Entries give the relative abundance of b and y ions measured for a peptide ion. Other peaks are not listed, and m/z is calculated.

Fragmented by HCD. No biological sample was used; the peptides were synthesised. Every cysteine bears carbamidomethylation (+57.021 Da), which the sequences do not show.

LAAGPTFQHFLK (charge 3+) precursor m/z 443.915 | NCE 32
147.113	979	y1
185.128	999	b2
204.136	50	y3++
256.166	270	b3
260.197	360	y2
313.187	150	b4
407.265	200	y3
410.229	60	y6++
460.753	150	y7++
509.279	809	y8++
537.790	589	y9++
544.324	340	y4
573.309	130	y10++
608.827	90	y11++
672.383	290	y5
819.451	549	y6
920.499	509	y7
1017.552	110	y8
1074.573	90	y9

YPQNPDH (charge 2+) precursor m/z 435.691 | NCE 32
156.077	669	y1
261.123	50	b2
271.104	110	y2
354.159	999	y6++
368.156	569	y3
482.199	390	y4
503.225	40	b4
610.258	160	y5
707.311	320	y6

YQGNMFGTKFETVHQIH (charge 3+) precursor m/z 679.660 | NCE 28
156.077	659	y1
267.643	20	y4++
269.161	170	y2
292.129	390	b2
349.151	40	b3
397.219	70	y3
463.194	20	b4
505.756	40	y8++
534.278	180	y4
569.804	40	y9++
594.234	30	b5
633.347	50	y5
648.838	140	y11++
722.373	200	y12++
734.394	90	y6
787.893	120	y13++
820.880	20	b14++
844.914	70	y14++
863.437	70	y7
873.425	999	y15++
884.909	30	b15++
937.454	80	y16++
1010.505	140	y8
1138.600	40	y9
1239.648	20	y10
1296.670	30	y11
1443.738	20	y12

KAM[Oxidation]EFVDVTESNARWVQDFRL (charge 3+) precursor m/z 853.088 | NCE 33
132.102	20	y1
200.139	80	b2
288.203	20	y2
347.175	40	b3
435.271	999	y3
476.217	30	b4
550.298	30	y4
560.307	20	y8++
623.286	20	b5
678.357	40	y5
696.363	80	y11++
722.354	50	b6
760.884	20	y12++
777.425	20	y6
811.408	100	y13++
837.381	50	b7
860.942	230	y14++
918.455	230	y15++
936.450	20	b8
963.505	30	y7
967.990	180	y16++
1004.483	10	b17++
1041.524	200	y17++
1061.997	120	b18++
1106.045	120	y18++
1179.563	60	y19++
1215.081	90	y20++

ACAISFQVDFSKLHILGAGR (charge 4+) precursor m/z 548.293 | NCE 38
175.119	200	y1
232.075	739	b2
232.140	70	y2
303.112	420	b3
303.178	50	y3
360.199	559	y4
362.217	110	y7++
416.196	60	b4
418.759	60	y8++
473.283	859	y5
482.806	180	y9++
503.228	60	b5
526.322	220	y10++
563.314	50	y15+++
573.296	80	b15+++
586.367	649	y6
599.856	410	y11++
650.297	50	b6
657.370	649	y12++
706.904	539	y13++
723.426	999	y7
770.933	120	y14++
836.510	599	y8
844.468	80	y15++
887.984	190	y16++
964.605	210	y9
1051.637	190	y10
1198.705	120	y11
1313.732	220	y12
1412.801	70	y13

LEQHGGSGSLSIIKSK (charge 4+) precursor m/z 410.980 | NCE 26
147.113	50	y1
234.145	260	y2
238.166	80	y4++
243.134	160	b2
254.629	30	b4++
294.708	130	y5++
338.224	280	y6++
362.240	340	y3
383.678	20	b8++
394.766	70	y7++
424.242	90	y13+++
427.194	130	b9++
438.282	30	y8++
466.792	50	y9++
466.928	60	y14+++
475.324	999	y4
483.736	40	b10++
498.935	30	b15+++
509.942	250	y15+++
527.252	90	b11++
538.819	40	y11++
567.330	180	y12++
588.408	450	y5
622.294	20	b6
635.859	180	y13++
675.440	889	y6
709.326	20	b7
766.348	60	b8
788.524	80	y7
853.380	240	b9
966.464	30	b10
1053.496	30	b11

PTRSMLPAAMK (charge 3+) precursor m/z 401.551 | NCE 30
147.113	509	y1
178.108	20	b3++
221.624	160	b4++
259.144	450	y5++
278.153	360	y2
287.144	340	b5++
343.686	120	b6++
349.190	310	y3
355.209	50	b3
392.213	220	b7++
420.228	370	y4
427.731	70	b8++
442.241	200	b4
517.280	999	y5
553.296	210	y10++
573.281	999	b5
630.364	50	y6
686.365	529	b6
854.455	80	b8
925.492	80	b9